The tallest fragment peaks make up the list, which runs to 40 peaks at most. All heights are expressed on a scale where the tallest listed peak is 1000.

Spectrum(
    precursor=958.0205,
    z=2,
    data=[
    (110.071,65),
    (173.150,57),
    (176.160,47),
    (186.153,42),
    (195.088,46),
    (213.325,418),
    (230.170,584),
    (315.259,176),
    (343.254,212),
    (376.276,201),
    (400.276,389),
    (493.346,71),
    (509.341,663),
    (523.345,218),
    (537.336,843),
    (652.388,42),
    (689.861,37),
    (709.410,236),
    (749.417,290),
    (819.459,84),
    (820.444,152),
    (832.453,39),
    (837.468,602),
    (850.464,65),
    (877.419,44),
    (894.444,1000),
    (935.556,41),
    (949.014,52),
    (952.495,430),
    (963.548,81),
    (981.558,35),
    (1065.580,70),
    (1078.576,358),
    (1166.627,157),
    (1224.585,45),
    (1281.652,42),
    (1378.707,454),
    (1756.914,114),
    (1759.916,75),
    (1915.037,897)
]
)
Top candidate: (tmt)-LGHPDTLN(deam)QGEFK(tmt)
Certainty: firm, 99%
Close rivals: none found
Mods: a TMT 6/10/11-plex tag on the N-terminus, deamidation on N8 and a TMT 6/10/11-plex tag on K13 | Formula: C80[13C]8H137N19[15N]2O26 | Precursor error: +0.6 ppm | Bond coverage: 12 of 12 | Protein match: Protein S100-A9 (S100A9, P06702) | Protein positions: 26-38 | Measured neutral mass: 1914.026 Da
Marked peaks: imm H (110.071), int. GH (195.088), whole tag (230.170), a1 (315.259), b1 (343.254), y1 (376.276), b2 (400.276), a3 (509.341), y2 (523.345), b3 (537.336), y3 (652.388), y10^2 (689.861), y4 (709.410), b5 (749.417), y5-H2O (819.459), y5-NH3 (820.444), b6-H2O (832.453), y5 (837.468), b6 (850.464), a7 (935.556), parent-H2O^2 (949.014), y6 (952.495), b7 (963.548), y7 (1065.580), b8 (1078.576), y8 (1166.627), y9 (1281.652), y10 (1378.707), parent (1915.037)

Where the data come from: The sample originates from Homo sapiens. Recorded for this sample: material: esophageal biopsy; multiplexed: Barrett's esophagus, paired adjacent normal and non-Barrett's control biopsies. Peptides were produced with trypsin as the protease. Instrument: Q Exactive HF-X. Fragment peaks have been charge-reduced to 1+ wherever their charge could be determined.